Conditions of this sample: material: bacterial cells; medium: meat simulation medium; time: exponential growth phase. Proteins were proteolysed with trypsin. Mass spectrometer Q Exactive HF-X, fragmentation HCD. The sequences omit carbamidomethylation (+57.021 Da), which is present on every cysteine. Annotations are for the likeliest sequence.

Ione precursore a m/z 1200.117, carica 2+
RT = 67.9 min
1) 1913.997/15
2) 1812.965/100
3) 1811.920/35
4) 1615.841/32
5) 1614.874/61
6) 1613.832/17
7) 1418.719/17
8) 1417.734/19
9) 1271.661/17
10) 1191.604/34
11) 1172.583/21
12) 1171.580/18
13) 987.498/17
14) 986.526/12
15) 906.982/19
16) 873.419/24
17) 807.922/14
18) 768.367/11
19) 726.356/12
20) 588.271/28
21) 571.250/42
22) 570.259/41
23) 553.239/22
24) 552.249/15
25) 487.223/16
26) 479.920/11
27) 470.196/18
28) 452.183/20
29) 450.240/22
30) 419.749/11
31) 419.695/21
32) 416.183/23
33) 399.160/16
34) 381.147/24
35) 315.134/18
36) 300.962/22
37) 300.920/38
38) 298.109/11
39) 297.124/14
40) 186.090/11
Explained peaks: 450.240: y4, 726.356: y6, 873.419: y7, 1171.580: y10, 1417.734: y12, 1613.832: y14, 186.090: b2, 315.134: b3, 416.183: b4, 487.223: b5, 588.271: b6, 297.124: b3-H2O, 298.109: b3-NH3, 399.160: b4-NH3, 470.196: b5-NH3, 570.259: b6-H2O, 571.250: b6-NH3, 768.367: b8-H2O, 1191.604: p-NH3(2+), 1172.583: y10 isotope
Leading candidate: QGETATPTPVFVANLFFESSTR
Certainty: 90%
Elemental formula: C108H163N27O35
Matched intensity: 44%
Bonds covered: 11 of 21
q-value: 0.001
From protein: Aspartate carbamoyltransferase (pyrB, A0A1D2LD53)
Protein positions: 27-48
Protein's organism: Brochothrix thermosphacta
Residues whose order the peaks leave open: Q1-G2, P7-T8, P9-V10, F11-V12, A13-L15, F17-E18, S19-R22